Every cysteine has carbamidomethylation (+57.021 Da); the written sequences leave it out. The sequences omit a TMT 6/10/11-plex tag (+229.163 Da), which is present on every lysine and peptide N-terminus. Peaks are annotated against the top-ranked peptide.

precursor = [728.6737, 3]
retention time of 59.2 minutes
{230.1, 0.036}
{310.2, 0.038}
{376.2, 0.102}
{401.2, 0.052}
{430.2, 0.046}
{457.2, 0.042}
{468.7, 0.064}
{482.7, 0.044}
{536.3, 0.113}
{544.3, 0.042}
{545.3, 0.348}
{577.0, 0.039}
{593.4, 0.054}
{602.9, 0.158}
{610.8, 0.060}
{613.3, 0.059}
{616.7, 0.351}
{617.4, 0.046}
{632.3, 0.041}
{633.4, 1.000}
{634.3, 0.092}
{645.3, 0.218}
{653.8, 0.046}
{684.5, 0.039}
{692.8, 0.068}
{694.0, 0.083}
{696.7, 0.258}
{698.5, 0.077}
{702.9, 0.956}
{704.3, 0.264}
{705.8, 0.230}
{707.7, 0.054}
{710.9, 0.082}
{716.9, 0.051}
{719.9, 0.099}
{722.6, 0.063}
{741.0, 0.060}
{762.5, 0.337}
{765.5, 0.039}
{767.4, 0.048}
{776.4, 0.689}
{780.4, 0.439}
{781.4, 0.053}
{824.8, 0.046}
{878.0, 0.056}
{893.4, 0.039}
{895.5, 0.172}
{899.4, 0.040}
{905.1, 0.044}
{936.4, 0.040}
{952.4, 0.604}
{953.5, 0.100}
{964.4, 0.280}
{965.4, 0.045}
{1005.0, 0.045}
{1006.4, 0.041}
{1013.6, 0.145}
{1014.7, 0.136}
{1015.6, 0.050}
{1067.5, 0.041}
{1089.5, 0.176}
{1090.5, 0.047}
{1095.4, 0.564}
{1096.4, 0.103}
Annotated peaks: 376.2 (y1), 536.3 (y2), 633.4 (y3), 780.4 (y4), 895.5 (y5), 952.4 (y6), 1089.5 (y7), 545.3 (y7(2+)), 610.8 (y8(2+)), 741.0 (y10(2+)), 878.0 (y12(2+)), 430.2 (b2), 544.3 (b3), 704.3 (b4), 964.4 (b6), 1095.4 (b7), 616.7 (b8(2+)), 645.3 (b9(2+)), 702.9 (b10(2+)), 776.4 (b11(2+)), 824.8 (b12(2+)), 905.1 (b13(2+)), 762.5 (y4-H2O), 694.0 (b10-H2O(2+)), 936.4 (a6), 634.3 (y3 iso1), 781.4 (y4 iso1), 953.5 (y6 iso1), 965.4 (b6 iso1), 1090.5 (y7 iso1), 1096.4 (b7 iso1)
Interpretation: AENCPYMHGDFPCK
Assignment confidence: 99%
Could also be: none found
Mods: only the fixed ones
Error: -0.5 ppm
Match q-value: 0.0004
Source protein: Zinc finger CCCH domain-containing protein 4 (ZC3H4, Q9UPT8)
Species: Homo sapiens
Neutral mass: 2182.999 Da
Stretches of unproven order: A1-E2, P5-Y6

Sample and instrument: Species of origin: Homo sapiens. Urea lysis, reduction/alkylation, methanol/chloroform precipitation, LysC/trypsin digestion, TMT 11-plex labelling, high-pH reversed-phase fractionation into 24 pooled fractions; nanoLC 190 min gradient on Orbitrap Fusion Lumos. The sample: run type: fraction series; strain: Jurkat; material: cells; health: T-cell acute lymphoblastic leukemia cell line; time: 4 hours; tmt channels: vehicle (DMSO) x3, ALV1 1 µM, ALV2 1 µM; fraction: 2. Protein digestion was performed with trypsin. Instrument = Orbitrap Fusion Lumos; fragmentation = CID. Expect fragment mass errors of up to 0.5 m/z.